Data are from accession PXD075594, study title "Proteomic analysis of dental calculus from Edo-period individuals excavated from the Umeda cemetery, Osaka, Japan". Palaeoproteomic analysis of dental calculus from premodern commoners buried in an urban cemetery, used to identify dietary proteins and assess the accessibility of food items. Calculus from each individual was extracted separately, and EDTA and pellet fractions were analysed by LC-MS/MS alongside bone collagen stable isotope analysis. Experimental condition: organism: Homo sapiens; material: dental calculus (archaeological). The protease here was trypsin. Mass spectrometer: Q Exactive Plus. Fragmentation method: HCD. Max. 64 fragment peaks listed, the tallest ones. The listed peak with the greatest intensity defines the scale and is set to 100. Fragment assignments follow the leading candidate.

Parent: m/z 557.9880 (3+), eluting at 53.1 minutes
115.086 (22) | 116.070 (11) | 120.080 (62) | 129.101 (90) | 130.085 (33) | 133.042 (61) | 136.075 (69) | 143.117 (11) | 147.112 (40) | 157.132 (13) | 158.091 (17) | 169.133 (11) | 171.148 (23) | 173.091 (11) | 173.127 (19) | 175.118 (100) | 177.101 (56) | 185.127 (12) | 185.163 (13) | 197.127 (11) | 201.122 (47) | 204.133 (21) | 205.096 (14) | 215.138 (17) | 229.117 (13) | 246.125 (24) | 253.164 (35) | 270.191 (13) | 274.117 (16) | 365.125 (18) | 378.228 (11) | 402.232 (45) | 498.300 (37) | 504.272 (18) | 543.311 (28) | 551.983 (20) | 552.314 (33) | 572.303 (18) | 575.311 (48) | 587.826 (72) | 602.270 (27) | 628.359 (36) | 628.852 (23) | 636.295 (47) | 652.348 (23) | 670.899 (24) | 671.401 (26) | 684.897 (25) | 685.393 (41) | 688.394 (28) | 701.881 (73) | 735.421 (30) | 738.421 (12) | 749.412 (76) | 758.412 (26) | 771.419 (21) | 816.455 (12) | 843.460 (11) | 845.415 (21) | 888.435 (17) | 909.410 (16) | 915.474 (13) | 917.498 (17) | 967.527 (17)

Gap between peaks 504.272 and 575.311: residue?
The match is alanine (A): gap 71.039, residue mass 71.037.

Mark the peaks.
175.118	y1
749.412	b13++
701.881	y12++
587.826	y10++
575.311	y5
685.393	b12++ 13C
498.300	b4
628.359	b11++
253.164	b2-NH3
552.314	prec-NH3+++
688.394	y6
684.897	b12++
652.348	y11++
771.419	y13-NH3++
551.983	prec-H2O+++
504.272	y4
917.498	y8
158.091	y1-NH3
967.527	b8-NH3
270.191	b2
816.455	y7
738.421	b6-NH3
378.228	b6++

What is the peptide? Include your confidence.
{"LRVQ[Deamidated]TRTQIASLQ[Deamidated]R": "almost certain, 99%"}

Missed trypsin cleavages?
Cleavage did not occur after R2 and R6; the total is 2.

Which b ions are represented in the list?
b2, b4, b6, b11, b12 and b13.